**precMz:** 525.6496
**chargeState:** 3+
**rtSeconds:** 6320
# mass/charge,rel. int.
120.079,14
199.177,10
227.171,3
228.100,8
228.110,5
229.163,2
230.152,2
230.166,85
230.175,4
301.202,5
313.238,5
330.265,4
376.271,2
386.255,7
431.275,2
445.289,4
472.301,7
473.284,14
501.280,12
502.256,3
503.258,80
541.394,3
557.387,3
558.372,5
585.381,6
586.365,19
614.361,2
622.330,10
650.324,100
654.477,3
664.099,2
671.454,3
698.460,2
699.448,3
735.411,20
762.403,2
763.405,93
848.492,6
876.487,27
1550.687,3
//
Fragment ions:
y1 +K(tmt)	376.271
y2 +N(-nh3)	473.284
y3 +L	586.365
y4 +L	699.448
b1 +(tmt)-A	301.202
b3 +SD	503.258
b4 +F	650.324
b5 +L	763.405
b6 +L	876.487
a4	622.330
a5	735.411
a6	848.492
int LL-CO	199.177
int LL	227.171
Imm-F	120.079
cleaved tag	230.166
Rank 1: (tmt)-ASDFLLLLN(-nh3)K(tmt)
Conf.: 0.75
Close rivals: anything else [0.25]

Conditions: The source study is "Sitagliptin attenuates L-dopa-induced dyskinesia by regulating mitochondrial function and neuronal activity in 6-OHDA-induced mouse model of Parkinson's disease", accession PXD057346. Sampled organism(s): Mus musculus. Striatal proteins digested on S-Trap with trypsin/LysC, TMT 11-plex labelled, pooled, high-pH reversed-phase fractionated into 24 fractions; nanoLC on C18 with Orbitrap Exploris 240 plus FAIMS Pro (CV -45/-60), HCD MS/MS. Sample details: run type: fraction series; material: striatum; mixed conditions: vehicle + L-dopa and sitagliptin + L-dopa; fraction: fraction 03. Protease for the digest: trypsin. MS2 spectra: HCD, acquired on Orbitrap Exploris 240.